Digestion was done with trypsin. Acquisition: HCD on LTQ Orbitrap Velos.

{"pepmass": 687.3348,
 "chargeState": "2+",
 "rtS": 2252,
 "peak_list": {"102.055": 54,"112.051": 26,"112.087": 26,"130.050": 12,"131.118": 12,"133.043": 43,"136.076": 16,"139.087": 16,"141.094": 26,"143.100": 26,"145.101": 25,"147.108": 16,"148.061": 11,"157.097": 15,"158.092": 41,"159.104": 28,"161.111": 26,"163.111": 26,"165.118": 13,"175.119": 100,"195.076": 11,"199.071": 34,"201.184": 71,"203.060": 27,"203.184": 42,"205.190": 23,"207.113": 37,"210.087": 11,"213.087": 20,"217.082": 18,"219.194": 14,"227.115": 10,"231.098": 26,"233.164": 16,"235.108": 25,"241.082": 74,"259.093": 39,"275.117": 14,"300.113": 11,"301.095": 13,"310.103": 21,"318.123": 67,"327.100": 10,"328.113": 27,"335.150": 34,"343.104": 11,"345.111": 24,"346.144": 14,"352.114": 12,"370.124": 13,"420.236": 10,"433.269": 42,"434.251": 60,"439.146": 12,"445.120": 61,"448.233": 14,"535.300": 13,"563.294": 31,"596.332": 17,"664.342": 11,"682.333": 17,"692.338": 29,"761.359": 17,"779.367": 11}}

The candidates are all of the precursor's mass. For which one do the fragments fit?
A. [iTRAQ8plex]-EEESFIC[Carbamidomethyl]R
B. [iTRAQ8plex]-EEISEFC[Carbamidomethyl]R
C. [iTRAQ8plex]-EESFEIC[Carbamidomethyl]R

[iTRAQ8plex]-EEESFIC[Carbamidomethyl]R, listed as A.

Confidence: confident
Fragment assignments: 175.12: y(1) | 318.12: y(2)-NH3 | 434.25: b(1) | 102.06: immonium E | 133.04: immonium C(cam) | 158.09: y(1)-NH3 | 335.15: y(2) | 563.29: b(2) | 692.34: b(3) | 112.09: immonium R-NH3 | 682.33: y(5) | 761.36: b(4)-H2O | 448.23: y(3) | 535.30: a(2) | 779.37: b(4) | 664.34: a(3)